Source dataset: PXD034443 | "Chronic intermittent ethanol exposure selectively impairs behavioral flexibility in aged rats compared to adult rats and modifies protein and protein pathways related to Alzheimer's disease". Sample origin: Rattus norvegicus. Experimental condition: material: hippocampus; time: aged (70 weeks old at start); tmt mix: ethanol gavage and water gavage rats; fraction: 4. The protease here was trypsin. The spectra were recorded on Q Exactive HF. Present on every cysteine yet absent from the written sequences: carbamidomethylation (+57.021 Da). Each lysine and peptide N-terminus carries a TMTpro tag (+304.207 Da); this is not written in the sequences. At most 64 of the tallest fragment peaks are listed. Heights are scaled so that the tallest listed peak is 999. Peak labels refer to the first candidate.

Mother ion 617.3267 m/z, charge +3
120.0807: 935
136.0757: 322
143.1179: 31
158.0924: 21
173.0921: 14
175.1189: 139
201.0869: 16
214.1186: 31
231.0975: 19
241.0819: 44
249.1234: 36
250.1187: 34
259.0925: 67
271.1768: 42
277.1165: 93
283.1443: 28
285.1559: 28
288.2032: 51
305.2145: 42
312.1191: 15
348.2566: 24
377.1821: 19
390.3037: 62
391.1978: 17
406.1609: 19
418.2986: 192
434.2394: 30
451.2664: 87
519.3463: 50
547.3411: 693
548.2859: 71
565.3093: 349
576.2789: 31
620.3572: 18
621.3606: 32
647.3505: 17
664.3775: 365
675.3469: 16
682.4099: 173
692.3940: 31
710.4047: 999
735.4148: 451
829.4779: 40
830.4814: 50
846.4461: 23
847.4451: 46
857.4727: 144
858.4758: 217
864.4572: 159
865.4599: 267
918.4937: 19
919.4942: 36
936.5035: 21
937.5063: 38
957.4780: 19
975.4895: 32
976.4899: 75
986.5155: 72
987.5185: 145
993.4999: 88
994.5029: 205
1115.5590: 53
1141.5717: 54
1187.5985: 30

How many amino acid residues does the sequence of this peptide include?
12 residues long.

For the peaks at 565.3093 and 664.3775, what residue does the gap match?
Delta = 99.0682; match: valine (V) (residue mass 99.0684).

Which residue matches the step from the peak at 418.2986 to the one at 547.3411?
The gap equals 129.0425 and corresponds to glutamate (E), which has a residue mass of 129.0426.

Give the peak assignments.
[(710.40, "b3"), (120.08, "Imm-F"), (547.34, "b2"), (735.41, "y6"), (664.38, "y5"), (565.31, "y4"), (136.08, "Imm-Y"), (418.30, "b1"), (682.41, "a3"), (864.46, "y7"), (857.47, "b4"), (175.12, "y1"), (277.12, "FE internal"), (993.50, "y8"), (451.27, "y3"), (986.52, "b5"), (548.29, "y4-NH3"), (259.09, "EE internal"), (390.30, "a1"), (1115.56, "b6"), (288.20, "y2"), (519.35, "a2"), (241.08, "EE-H2O internal"), (271.18, "y2-NH3"), (305.21, "cleaved tag"), (829.48, "a4"), (249.12, "FE-CO internal"), (975.49, "y8-H2O"), (692.39, "b3-H2O"), (214.12, "VN internal"), (434.24, "y3-NH3"), (285.16, "AVN internal"), (846.45, "y7-H2O"), (158.09, "y1-NH3"), (406.16, "FEE internal"), (231.10, "EE-CO internal"), (377.18, "VNY internal"), (647.35, "y5-NH3"), (391.20, "NYL internal"), (201.09, "EA internal"), (173.09, "EA-CO internal")]

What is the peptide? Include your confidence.
IEYFEEAVNYLR, confident

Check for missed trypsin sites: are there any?
It has none.

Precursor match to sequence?
We calculate m/z 617.3267, so the error is 0.0 ppm.

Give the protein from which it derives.
Acyl-coenzyme A thioesterase 1 (Acot1, O88267), residues 205 to 216 (other genes whose proteins hold it: 1).